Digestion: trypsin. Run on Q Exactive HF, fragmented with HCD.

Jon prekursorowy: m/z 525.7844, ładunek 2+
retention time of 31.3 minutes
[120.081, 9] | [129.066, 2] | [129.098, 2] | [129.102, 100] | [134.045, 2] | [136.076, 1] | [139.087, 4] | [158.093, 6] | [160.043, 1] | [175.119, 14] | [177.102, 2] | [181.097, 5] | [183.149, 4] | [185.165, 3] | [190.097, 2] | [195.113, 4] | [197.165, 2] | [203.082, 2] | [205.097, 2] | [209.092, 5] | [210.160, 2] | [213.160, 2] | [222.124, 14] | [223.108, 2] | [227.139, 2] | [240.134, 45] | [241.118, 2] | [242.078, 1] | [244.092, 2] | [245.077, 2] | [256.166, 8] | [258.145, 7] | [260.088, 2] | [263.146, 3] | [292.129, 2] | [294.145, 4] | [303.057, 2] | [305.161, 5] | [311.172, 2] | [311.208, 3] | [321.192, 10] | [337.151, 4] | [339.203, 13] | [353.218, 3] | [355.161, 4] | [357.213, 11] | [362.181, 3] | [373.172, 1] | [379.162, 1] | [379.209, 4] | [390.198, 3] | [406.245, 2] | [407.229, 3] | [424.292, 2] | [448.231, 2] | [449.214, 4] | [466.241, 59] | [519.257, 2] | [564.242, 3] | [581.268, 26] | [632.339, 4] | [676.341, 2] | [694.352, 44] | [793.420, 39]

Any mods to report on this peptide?
None to report.

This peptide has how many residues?
It contains 9 residues.

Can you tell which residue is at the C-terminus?
The residue is arginine (R).

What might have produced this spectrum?
EKVLDSGFR
How sure: 99%

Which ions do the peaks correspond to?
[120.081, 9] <F immonium> | [129.066, 2] <?> | [129.098, 2] <?> | [129.102, 100] <?> | [134.045, 2] <?> | [136.076, 1] <?> | [139.087, 4] <?> | [158.093, 6] <y1-NH3> | [160.043, 1] <?> | [175.119, 14] <y1> | [177.102, 2] <GF-CO internal> | [181.097, 5] <?> | [183.149, 4] <?> | [185.165, 3] <VL-CO internal> | [190.097, 2] <?> | [195.113, 4] <?> | [197.165, 2] <?> | [203.082, 2] <?> | [205.097, 2] <GF internal> | [209.092, 5] <?> | [210.160, 2] <?> | [213.160, 2] <VL internal> | [222.124, 14] <?> | [223.108, 2] <?> | [227.139, 2] <b4-NH3++> | [240.134, 45] <b2-H2O> | [241.118, 2] <b2-NH3> | [242.078, 1] <DSG-H2O internal> | [244.092, 2] <?> | [245.077, 2] <?> | [256.166, 8] <?> | [258.145, 7] <b2> | [260.088, 2] <DSG internal> | [263.146, 3] <?> | [292.129, 2] <SGF internal> | [294.145, 4] <?> | [303.057, 2] <?> | [305.161, 5] <y2-NH3> | [311.172, 2] <?> | [311.208, 3] <?> | [321.192, 10] <?> | [337.151, 4] <?> | [339.203, 13] <b3-H2O> | [353.218, 3] <?> | [355.161, 4] <?> | [357.213, 11] <b3> | [362.181, 3] <y3-NH3> | [373.172, 1] <LDSG internal> | [379.162, 1] <?> | [379.209, 4] <y3> | [390.198, 3] <?> | [406.245, 2] <?> | [407.229, 3] <?> | [424.292, 2] <?> | [448.231, 2] <y4-H2O> | [449.214, 4] <y4-NH3> | [466.241, 59] <y4> | [519.257, 2] <?> | [564.242, 3] <y5-NH3> | [581.268, 26] <y5> | [632.339, 4] <?> | [676.341, 2] <y6-H2O> | [694.352, 44] <y6> | [793.420, 39] <y7>

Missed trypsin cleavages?
Yes, 1: after K2.

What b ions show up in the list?
b2 and b3.

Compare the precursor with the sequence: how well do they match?
Compared with the calculated m/z (525.7826), the error amounts to +3.5 ppm.

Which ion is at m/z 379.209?
m/z 379.209 is identified as y3, representing the last 3 residues (GFR), charge 1+.